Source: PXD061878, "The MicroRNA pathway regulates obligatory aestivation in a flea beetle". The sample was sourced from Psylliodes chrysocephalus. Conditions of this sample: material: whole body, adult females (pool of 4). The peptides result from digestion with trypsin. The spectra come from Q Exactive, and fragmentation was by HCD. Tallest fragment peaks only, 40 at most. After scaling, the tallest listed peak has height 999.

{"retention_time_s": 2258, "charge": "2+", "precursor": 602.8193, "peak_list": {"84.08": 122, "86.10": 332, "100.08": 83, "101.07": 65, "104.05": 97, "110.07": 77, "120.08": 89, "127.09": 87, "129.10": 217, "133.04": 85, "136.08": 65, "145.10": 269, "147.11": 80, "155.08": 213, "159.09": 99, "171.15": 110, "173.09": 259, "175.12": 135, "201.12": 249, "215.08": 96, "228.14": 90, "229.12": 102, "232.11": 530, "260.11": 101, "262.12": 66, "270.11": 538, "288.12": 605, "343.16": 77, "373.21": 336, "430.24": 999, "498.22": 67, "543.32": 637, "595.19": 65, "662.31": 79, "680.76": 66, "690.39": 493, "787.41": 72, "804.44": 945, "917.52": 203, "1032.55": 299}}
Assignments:
175.12 y1
430.24 y4
543.32 y5
690.39 y6
804.44 y7
917.52 y8
1032.55 y9
173.09 b2
288.12 b3
662.31 b6
787.41 y7-NH3
155.08 b2-H2O
270.11 b3-H2O
498.22 b5-NH3
145.10 a2
201.12 internal-DI-CO
228.14 internal-IN
229.12 internal-DI
262.12 internal-NF
343.16 internal-DIN
86.10 immonium L/I
120.08 immonium F
Likeliest peptide: ATDINFIGPTR
How sure: 99%
Intensity explained: 74% | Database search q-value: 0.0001 | Order not shown by the fragments: A1-T2, G8-T10